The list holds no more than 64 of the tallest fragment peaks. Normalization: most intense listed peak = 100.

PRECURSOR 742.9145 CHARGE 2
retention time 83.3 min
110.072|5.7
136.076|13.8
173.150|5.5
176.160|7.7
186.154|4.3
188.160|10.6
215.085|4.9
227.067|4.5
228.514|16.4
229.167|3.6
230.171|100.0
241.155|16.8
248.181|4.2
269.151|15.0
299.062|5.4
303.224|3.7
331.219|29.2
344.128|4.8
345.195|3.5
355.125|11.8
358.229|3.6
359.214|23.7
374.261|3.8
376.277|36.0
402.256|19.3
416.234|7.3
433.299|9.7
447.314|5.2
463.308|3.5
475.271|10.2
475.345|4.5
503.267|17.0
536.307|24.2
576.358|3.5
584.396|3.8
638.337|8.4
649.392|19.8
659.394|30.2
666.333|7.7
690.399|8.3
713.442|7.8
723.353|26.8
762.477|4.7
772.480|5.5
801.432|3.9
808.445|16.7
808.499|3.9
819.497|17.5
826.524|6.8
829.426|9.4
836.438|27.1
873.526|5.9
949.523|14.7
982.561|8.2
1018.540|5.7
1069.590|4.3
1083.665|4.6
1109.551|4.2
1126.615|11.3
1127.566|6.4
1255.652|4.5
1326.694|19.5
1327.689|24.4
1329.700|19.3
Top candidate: [+229.1629]-EGSYGLLC[+57.0215]K[+229.1629]
ID confidence: 99%
PTMs: a TMT 6/10/11-plex tag on the N-terminus, carbamidomethylation on C8 and a TMT 6/10/11-plex tag on K9
Formula: C60[13C]8H111N13[15N]2O19S
Calculated mass: 1483.8110 Da
Share of listed intensity explained: 55%
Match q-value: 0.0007
From protein: Glutamine--fructose-6-phosphate aminotransferase [isomerizing] (GFA1, P14742)
Position in protein: 176-184
Organism: Saccharomyces cerevisiae
Residues whose order the peaks leave open: none
Matched peaks:
m/z 376.277: y1 +K[+229.1629]
m/z 536.307: y2 +C[+57.0215]
m/z 649.392: y3 +L
m/z 762.477: y4 +L
m/z 819.497: y5 +G
m/z 982.561: y6 +Y
m/z 1069.590: y7 +S
m/z 1126.615: y8 +G
m/z 359.214: b1 +[+229.1629]-E
m/z 416.234: b2 +G
m/z 503.267: b3 +S
m/z 666.333: b4 +Y
m/z 723.353: b5 +G
m/z 836.438: b6 +L
m/z 949.523: b7 +L
m/z 1109.551: b8 +C[+57.0215]
m/z 331.219: a1
m/z 475.271: a3
m/z 638.337: a4
m/z 808.445: a6
m/z 136.076: Y immonium
m/z 230.171: cleaved tag

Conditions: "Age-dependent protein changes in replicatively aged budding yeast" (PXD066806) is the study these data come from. Sampled organism(s): Saccharomyces cerevisiae. Experimental condition: strain: BY4743 (diploid); material: isolated nuclei. The digesting enzyme was trypsin. The instrument in this experiment was Q Exactive.